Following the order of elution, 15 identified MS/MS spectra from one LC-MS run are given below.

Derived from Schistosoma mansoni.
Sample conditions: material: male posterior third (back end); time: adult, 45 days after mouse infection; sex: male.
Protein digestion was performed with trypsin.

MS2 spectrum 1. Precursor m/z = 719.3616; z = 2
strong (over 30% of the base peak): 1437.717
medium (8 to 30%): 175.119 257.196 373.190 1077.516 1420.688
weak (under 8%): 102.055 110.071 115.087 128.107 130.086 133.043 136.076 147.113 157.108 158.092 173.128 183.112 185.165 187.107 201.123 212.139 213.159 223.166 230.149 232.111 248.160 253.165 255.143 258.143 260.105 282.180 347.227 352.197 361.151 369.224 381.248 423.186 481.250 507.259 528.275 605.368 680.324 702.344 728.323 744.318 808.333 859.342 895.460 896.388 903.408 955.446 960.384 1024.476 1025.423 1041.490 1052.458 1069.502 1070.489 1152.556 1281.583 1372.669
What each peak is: 175.119 -> y(1) | 369.224 -> y(3) | 895.460 -> y(8) | 1152.556 -> y(10) | 1281.583 -> y(11) | 728.323 -> b(6) | 955.446 -> b(8) | 1069.502 -> b(9) | 157.108 -> y(1)-H2O | 158.092 -> y(1)-NH3 | 255.143 -> y(2)-NH3 | 352.197 -> y(3)-NH3 | 1052.458 -> b(9)-NH3 | 1041.490 -> a(9) | 102.055 -> immonium E
Candidates:
1. REQEANLNNPPR	fairly high, 90%
Modified residues: none
Protein match: Ras-related protein Rab-13 (G4LXZ3)
Precursor neutral mass: 1436.709 Da

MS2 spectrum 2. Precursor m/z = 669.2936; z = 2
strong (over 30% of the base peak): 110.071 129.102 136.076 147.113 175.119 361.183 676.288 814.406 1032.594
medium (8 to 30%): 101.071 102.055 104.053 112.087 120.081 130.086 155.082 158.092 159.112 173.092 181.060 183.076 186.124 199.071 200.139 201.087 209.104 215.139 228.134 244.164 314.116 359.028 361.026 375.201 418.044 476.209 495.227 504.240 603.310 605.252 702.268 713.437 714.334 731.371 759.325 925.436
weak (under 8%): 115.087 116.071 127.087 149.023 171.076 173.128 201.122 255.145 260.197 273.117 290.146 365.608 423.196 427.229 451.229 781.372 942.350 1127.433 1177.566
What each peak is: 175.119 -> y(1) | 375.201 -> y(3) | 504.240 -> y(4) | 603.310 -> y(5) | 731.371 -> y(6) | 201.087 -> b(2) | 158.092 -> y(1)-NH3 | 714.334 -> y(6)-NH3 | 814.406 -> y(7)-CH4SO | 495.227 -> y(8)-NH3 2+ | 183.076 -> b(2)-H2O | 314.116 -> b(3)-H2O | 102.055 -> a(1) | 173.092 -> a(2) | 101.071 -> immonium Q | 104.053 -> immonium M | 112.087 -> immonium R-NH3
Candidates:
1. EAMQM[Oxidation]QVEAER	high, 98%
Modified residues: oxidation on M5
Precursor neutral mass: 1336.573 Da

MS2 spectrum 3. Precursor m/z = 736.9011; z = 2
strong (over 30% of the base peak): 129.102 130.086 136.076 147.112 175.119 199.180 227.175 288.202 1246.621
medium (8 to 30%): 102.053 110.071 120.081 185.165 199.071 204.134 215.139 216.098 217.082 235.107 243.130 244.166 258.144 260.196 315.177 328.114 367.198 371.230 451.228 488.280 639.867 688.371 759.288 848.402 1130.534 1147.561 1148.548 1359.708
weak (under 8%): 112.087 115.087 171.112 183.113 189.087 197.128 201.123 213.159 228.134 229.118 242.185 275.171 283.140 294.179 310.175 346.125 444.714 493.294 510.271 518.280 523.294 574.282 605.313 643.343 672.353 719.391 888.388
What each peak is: 147.112 -> y(1) | 260.196 -> y(2) | 518.280 -> y(4) | 605.313 -> y(5) | 848.402 -> y(7) | 1147.561 -> y(10) | 574.282 -> y(10) 2+ | 1246.621 -> y(11) | 1359.708 -> y(12) | 227.175 -> b(2) | 129.102 -> y(1)-H2O | 130.086 -> y(1)-NH3 | 242.185 -> y(2)-H2O | 371.230 -> y(3)-H2O | 1130.534 -> y(10)-NH3 | 199.180 -> a(2) | 328.114 -> int ESE-H2O | 346.125 -> int ESE | 102.053 -> immonium E
Candidates:
1. ILVGNKNESEELK	high, 99%
Modified residues: none
Protein match: Putative rab15, 13, 10, 1, 35, 5, and (A0A3Q0KM10)
Precursor neutral mass: 1471.788 Da

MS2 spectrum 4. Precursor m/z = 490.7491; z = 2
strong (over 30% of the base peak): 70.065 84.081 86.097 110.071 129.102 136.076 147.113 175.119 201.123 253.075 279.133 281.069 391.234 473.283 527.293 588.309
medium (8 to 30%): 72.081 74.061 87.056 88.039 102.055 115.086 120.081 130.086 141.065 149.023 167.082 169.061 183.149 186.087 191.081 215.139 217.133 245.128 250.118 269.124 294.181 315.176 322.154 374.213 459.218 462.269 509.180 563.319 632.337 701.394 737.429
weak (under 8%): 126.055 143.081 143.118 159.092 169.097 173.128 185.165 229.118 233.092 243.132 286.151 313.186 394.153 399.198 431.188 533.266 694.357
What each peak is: 147.113 -> y(1) | 294.181 -> y(2) | 391.234 -> y(3) | 462.269 -> y(4) | 563.319 -> y(5) | 694.357 -> y(6) | 186.087 -> b(2) | 129.102 -> y(1)-H2O | 130.086 -> y(1)-NH3 | 169.061 -> b(2)-NH3 | 269.124 -> b(3)-H2O | 70.065 -> immonium P | 74.061 -> immonium T | 84.081 -> immonium K-NH3 | 87.056 -> immonium N | 120.081 -> immonium F
Candidates:
1. ANTMTAPFK	high, 99%
Modified residues: none
Protein match: Calponin (G4LUS0)
Precursor neutral mass: 979.484 Da

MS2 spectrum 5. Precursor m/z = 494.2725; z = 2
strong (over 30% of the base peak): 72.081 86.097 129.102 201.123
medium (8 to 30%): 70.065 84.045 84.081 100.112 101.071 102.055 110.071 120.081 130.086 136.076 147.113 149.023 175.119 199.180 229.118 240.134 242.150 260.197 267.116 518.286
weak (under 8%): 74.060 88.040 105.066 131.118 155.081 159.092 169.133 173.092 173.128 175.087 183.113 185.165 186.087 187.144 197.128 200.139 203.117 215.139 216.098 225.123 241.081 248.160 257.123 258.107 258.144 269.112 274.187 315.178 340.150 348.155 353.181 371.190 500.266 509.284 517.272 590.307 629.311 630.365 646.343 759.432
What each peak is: 260.197 -> y(2) | 518.286 -> y(4) | 646.343 -> y(5) | 759.432 -> y(6) | 229.118 -> b(2) | 500.266 -> y(4)-H2O | 629.311 -> y(5)-NH3 | 201.123 -> a(2) | 72.081 -> immonium V | 84.045 -> immonium E-H2O | 84.081 -> immonium K-NH3 | 86.097 -> immonium L/I | 101.071 -> immonium Q | 102.055 -> immonium E
Candidates:
1. VELQEEKI	high, 98%
Modified residues: none
Protein match: Uncharacterized protein (A0A5K4FAK2)
Precursor neutral mass: 986.530 Da

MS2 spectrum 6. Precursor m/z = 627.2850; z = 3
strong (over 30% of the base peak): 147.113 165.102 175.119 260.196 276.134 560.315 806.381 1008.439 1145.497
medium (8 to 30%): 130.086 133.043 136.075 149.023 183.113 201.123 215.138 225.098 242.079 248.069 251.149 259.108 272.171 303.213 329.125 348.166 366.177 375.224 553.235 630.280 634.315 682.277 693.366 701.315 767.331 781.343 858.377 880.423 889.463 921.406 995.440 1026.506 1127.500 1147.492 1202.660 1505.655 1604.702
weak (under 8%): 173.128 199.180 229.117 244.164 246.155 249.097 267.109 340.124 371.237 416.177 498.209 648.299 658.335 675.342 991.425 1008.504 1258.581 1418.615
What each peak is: 175.119 -> y(1) | 303.213 -> y(2) | 560.315 -> y(4) | 675.342 -> y(5) | 806.381 -> y(6) | 921.406 -> y(7) | 1008.439 -> y(8) | 1145.497 -> y(9) | 1258.581 -> y(10) | 1418.615 -> y(11) | 1505.655 -> y(12) | 1604.702 -> y(13) | 276.134 -> b(2) | 858.377 -> y(14)-NH3 2+ | 259.108 -> b(2)-NH3 | 225.098 -> int HS | 248.069 -> int SC[Carbamidomethyl] | 251.149 -> int IH | 340.124 -> int HSD | 498.209 -> int SC[Carbamidomethyl]IH | 133.043 -> immonium C(cam)
Candidates:
1. FQVSC[Carbamidomethyl]IHSDMDQEKR	high, 99%
Modified residues: carbamidomethylation on C5
Protein match: RNA helicase (G4LXB6)
Precursor neutral mass: 1878.833 Da

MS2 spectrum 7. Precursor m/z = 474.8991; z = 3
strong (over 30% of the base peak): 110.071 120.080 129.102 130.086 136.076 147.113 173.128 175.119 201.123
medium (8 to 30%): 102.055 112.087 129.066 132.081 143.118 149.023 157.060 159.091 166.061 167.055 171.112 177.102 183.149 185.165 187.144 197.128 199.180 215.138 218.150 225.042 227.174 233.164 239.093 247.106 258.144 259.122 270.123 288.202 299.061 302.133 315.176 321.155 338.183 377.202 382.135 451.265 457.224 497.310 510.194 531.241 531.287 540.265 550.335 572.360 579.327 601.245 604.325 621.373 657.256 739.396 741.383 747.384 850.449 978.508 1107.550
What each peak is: 147.113 -> y(1) | 377.202 -> y(3) | 540.265 -> y(4) | 129.102 -> y(1)-H2O | 130.086 -> y(1)-NH3 | 258.144 -> y(2)-H2O | 201.123 -> a(2) | 382.135 -> int DEH | 510.194 -> int DEHQ | 102.055 -> immonium E | 110.071 -> immonium H | 120.080 -> immonium F | 136.076 -> immonium Y
Candidates:
1. IDEHQFIYTEK	fairly high, 90%
Modified residues: none
Precursor neutral mass: 1421.675 Da

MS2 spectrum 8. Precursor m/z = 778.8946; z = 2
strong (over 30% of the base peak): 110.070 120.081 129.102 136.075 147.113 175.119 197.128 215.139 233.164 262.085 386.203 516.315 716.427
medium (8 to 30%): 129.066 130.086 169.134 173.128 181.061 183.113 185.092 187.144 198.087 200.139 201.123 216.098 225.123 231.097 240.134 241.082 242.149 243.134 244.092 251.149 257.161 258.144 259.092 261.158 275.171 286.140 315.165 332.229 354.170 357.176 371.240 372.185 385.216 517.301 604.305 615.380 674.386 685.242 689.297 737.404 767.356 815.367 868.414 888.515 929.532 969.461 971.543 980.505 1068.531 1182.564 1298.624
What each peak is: 147.113 -> y(1) | 332.229 -> y(3) | 674.386 -> y(6) | 888.515 -> y(8) | 262.085 -> b(2) | 129.102 -> y(1)-H2O | 130.086 -> y(1)-NH3 | 198.087 -> b(2)-CH4SO | 120.081 -> immonium F
Candidates:
1. NM[Oxidation]FLM[Oxidation]TINEVGKK	fairly high, 90%
Modified residues: oxidation on M2 and oxidation on M5
Protein match: F-ATPase gamma subunit (G4LVB6)
Precursor neutral mass: 1555.775 Da
Probable co-eluting peptide: FLTEVTTYSQQNK, 2+, precursor 779.89. Ions: 261.158 -> b(2) | 604.305 -> y(5) | 868.414 -> y(7) | 969.461 -> y(8) | 1068.531 -> y(9) | 1298.624 -> b(11)

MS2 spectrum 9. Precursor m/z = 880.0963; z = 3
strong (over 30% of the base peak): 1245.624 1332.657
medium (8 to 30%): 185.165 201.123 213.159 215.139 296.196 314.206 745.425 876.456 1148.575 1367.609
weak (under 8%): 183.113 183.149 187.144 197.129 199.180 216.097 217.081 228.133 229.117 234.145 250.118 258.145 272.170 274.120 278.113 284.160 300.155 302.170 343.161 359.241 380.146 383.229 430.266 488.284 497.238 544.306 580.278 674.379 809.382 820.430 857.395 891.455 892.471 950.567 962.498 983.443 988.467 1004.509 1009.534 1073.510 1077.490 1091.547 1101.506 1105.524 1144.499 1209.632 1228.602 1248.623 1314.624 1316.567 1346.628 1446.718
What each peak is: 234.145 -> y(2) | 430.266 -> y(4) | 544.306 -> y(5) | 1009.534 -> y(10) | 1148.575 -> y(21) 2+ | 229.117 -> b(2) | 343.161 -> b(3) | 201.123 -> a(2)
Candidates:
1. DLNYDSLDHNEISIASGHINPVSK	fairly high, 90%
Modified residues: none
Precursor neutral mass: 2637.267 Da

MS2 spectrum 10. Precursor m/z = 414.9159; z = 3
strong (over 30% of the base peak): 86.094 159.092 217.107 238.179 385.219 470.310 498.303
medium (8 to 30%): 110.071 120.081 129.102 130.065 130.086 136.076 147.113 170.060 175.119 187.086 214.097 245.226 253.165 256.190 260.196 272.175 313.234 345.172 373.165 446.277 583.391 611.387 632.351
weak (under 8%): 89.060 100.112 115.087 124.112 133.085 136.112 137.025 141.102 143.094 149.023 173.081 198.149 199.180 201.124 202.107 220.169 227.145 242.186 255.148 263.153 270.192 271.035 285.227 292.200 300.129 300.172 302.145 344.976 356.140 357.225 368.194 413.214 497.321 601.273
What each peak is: 147.113 -> y(1) | 260.196 -> y(2) | 446.277 -> y(3) | 632.351 -> y(4) | 270.192 -> b(2) | 385.219 -> b(3) | 498.303 -> b(4) | 611.387 -> b(5) | 129.102 -> y(1)-H2O | 130.086 -> y(1)-NH3 | 242.186 -> y(2)-H2O | 253.165 -> b(2)-NH3 | 368.194 -> b(3)-NH3 | 357.225 -> a(3) | 470.310 -> a(4) | 583.391 -> a(5) | 272.175 -> int LW-CO | 300.172 -> int LW | 345.172 -> int WW-CO | 373.165 -> int WW | 159.092 -> immonium W
Candidates:
1. IRDILWWLK	high, 99%
Modified residues: none
Protein match: Putative ectonucleotide pyrophosphatase/phosphodiesterase (G4VRB5)
Precursor neutral mass: 1241.726 Da

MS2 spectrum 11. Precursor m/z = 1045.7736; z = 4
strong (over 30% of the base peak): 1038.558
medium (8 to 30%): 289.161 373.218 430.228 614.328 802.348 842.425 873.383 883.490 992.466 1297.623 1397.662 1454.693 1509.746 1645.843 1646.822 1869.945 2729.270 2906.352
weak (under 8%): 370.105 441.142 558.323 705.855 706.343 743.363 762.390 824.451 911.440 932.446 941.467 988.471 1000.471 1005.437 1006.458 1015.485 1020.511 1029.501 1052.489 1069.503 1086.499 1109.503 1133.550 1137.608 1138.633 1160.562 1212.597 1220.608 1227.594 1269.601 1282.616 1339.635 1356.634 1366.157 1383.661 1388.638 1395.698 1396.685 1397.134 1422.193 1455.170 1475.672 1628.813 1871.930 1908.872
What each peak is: 289.161 -> y(2) | 614.328 -> y(5) | 743.363 -> y(6) | 842.425 -> y(7) | 1038.558 -> y(9) | 1137.608 -> y(10) | 992.466 -> b(8) | 1160.562 -> b(10) | 1297.623 -> b(11) | 705.855 -> b(12) 2+ | 762.390 -> b(13) 2+ | 1339.635 -> b(22) 2+ | 1397.134 -> b(23) 2+ | 2906.352 -> b(24) | 2729.270 -> b(23)-CH4SO | 1388.638 -> b(23)-NH3 2+
Candidates:
1. YLTDVERDPAHLLYNTHYM[Oxidation]LTDDLHVPVVEPIDNR	fairly high, 90%
Modified residues: oxidation on M19
Protein match: Hexokinase (Q26609)
Precursor neutral mass: 4179.065 Da

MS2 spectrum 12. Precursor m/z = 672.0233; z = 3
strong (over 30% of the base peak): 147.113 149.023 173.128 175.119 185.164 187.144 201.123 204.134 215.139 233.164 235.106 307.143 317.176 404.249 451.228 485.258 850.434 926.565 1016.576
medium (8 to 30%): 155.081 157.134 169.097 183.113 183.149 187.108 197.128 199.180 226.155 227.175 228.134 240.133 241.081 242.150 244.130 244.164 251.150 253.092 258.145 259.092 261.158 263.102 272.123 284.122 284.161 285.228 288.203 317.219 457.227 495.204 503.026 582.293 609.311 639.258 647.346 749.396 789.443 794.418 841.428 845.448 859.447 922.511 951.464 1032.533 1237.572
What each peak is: 147.113 -> y(1) | 204.134 -> y(2) | 317.219 -> y(3) | 404.249 -> y(4) | 272.123 -> b(3) | 1237.572 -> b(11) | 187.108 -> y(2)-NH3 | 749.396 -> y(13)-NH3 2+ | 244.130 -> a(3)
Candidates:
1. DGVIDKHDLEDIFISLGK	fairly high, 90%
Modified residues: none
Protein match: Myosin regulatory light chain ef-hand protein (A0A5K4FCT1)
Precursor neutral mass: 2013.048 Da

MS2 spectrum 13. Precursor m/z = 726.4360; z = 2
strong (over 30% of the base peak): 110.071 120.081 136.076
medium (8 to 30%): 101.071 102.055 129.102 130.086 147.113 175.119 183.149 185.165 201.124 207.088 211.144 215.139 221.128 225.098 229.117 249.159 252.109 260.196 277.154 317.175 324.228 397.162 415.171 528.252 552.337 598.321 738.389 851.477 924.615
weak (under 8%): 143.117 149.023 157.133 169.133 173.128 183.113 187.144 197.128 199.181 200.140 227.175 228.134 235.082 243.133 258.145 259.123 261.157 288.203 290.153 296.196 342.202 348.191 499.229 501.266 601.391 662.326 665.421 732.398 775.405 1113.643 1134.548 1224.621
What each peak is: 147.113 -> y(1) | 260.196 -> y(2) | 601.391 -> y(5) | 924.615 -> y(8) | 252.109 -> b(2) | 415.171 -> b(3) | 528.252 -> b(4) | 738.389 -> b(6) | 851.477 -> b(7) | 129.102 -> y(1)-H2O | 130.086 -> y(1)-NH3 | 235.082 -> b(2)-NH3 | 397.162 -> b(3)-H2O | 183.149 -> int LP-CO | 199.181 -> int LI-CO | 201.124 -> int VE-CO | 211.144 -> int LP | 215.139 -> int EL-CO | 227.175 -> int LI | 229.117 -> int VE | 243.133 -> int EL | 249.159 -> int YL-CO | 277.154 -> int YL | 324.228 -> int LPL | 342.202 -> int IVE | 552.337 -> int PLIVE | 665.421 -> int PLIVEL | 102.055 -> immonium E | 110.071 -> immonium H | 136.076 -> immonium Y
Candidates:
1. HNYLPLIVELLK	high, 99%
Modified residues: none
Protein match: Ubiquitin carboxyl-terminal hydrolase (G4V7F4)
Precursor neutral mass: 1450.857 Da

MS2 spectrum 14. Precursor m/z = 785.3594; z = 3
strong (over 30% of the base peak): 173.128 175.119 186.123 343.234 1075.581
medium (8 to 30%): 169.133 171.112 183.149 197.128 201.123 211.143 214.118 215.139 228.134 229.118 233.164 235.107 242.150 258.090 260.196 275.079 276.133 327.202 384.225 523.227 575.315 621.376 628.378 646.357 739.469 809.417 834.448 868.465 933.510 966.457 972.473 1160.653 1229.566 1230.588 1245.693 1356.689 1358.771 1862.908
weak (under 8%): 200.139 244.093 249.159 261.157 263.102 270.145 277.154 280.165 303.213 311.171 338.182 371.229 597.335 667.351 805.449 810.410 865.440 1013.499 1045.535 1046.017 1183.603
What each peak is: 260.196 -> y(2) | 575.315 -> y(4) | 646.357 -> y(5) | 809.417 -> y(6) | 972.473 -> y(7) | 1229.566 -> y(9) | 276.133 -> b(3) | 371.229 -> y(3)-H2O
Candidates:
1. AGFLLC[Carbamidomethyl]SMASSPC[Carbamidomethyl]YYAWELK	fairly high, 90%
Modified residues: carbamidomethylation on C6 and carbamidomethylation on C13
Protein match: Peptidase_M16 domain-containing protein (A0A5K4FD16)
Precursor neutral mass: 2353.056 Da

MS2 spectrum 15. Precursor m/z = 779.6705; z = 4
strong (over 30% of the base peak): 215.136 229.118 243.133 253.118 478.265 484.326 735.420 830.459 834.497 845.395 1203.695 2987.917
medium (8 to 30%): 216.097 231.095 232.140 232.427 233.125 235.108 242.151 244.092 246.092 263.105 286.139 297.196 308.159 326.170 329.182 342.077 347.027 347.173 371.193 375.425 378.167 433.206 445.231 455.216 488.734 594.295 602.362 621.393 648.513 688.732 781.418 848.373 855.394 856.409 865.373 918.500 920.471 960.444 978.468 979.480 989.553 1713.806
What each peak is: 484.326 -> y(4) | 621.393 -> y(5) | 735.420 -> y(6) | 834.497 -> y(7) | 1203.695 -> y(11) | 602.362 -> y(11) 2+ | 242.151 -> b(3) | 855.394 -> b(8) | 286.139 -> int GVE
Candidates:
1. LAGC[Carbamidomethyl]PENLYQVVLGGVEIGQALVNHPLVR	fairly high, 90%
Modified residues: carbamidomethylation on C4
Protein match: Aldedh domain-containing protein (G4VAZ9)
Precursor neutral mass: 3114.653 Da